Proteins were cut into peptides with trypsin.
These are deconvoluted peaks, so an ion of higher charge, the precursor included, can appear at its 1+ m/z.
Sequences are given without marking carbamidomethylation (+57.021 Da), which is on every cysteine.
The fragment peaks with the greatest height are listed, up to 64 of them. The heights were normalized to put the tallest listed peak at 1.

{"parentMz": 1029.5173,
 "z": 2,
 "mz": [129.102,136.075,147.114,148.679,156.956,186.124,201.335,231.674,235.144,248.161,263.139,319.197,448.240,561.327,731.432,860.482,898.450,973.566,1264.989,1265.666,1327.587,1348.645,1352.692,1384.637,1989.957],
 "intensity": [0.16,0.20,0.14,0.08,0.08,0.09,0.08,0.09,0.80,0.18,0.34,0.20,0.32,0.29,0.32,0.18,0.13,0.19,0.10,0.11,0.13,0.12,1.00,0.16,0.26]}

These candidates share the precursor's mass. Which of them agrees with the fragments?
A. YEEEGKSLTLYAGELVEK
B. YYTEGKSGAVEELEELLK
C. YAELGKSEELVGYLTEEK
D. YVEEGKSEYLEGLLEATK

The peptide is YVEEGKSEYLEGLLEATK (D). The counts of b and y ions that match are 2 for A, 1 for B, 1 for C and 14 for D.

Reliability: secure
Explained peaks: {"129.102": "y1-H2O", "136.075": "Imm-Y", "147.114": "y1", "186.124": "GK internal", "235.144": "a2", "248.161": "y2", "263.139": "b2", "319.197": "y3", "448.240": "y4", "561.327": "y5", "731.432": "y7", "860.482": "y8", "898.450": "y16++", "973.566": "y9", "1265.666": "y11", "1327.587": "b11", "1352.692": "y12", "1384.637": "b12"}